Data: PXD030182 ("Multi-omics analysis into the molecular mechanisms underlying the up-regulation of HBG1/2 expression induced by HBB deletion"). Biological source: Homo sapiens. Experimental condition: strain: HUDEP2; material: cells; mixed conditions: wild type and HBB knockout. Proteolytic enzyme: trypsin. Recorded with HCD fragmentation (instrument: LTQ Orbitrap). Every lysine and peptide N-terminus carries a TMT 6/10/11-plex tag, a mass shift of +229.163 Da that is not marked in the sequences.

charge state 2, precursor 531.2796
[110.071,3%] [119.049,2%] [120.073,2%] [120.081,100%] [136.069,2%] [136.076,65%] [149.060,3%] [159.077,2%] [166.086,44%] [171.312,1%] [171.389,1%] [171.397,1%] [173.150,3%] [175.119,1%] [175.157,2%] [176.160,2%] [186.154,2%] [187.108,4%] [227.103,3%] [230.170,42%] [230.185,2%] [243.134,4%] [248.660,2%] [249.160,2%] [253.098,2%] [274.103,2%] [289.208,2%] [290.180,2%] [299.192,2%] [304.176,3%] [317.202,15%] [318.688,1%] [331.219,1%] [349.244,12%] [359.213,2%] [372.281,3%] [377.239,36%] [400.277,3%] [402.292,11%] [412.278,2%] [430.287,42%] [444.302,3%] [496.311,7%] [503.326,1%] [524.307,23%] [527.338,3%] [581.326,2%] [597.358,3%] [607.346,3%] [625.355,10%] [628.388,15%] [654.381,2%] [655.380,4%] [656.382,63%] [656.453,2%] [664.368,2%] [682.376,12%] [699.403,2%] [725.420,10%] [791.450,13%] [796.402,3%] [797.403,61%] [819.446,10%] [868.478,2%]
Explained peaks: y1 166.086, b1 377.239, b2 524.307, b3 625.355, b4 682.376, b5 797.403, b3-H2O 607.346, b4-H2O 664.368, a1 349.244, a2 496.311, a3 597.358, a4 654.381, internal TG 159.077, internal TGD 274.103, Imm-F 120.081, cleaved tag 230.170
Best hit: FFTGDVF
P(correct): 98%
Mods: only the fixed ones
Chemical formula: C50[13C]4H73N8[15N]O13
Calculated mass: 1060.5432 Da
Error: +1.3 ppm
Explained intensity: 52%
Bond coverage: 6 of 6
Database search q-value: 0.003
Observed mass: 1060.545 Da
Termini: one end was not made by the enzyme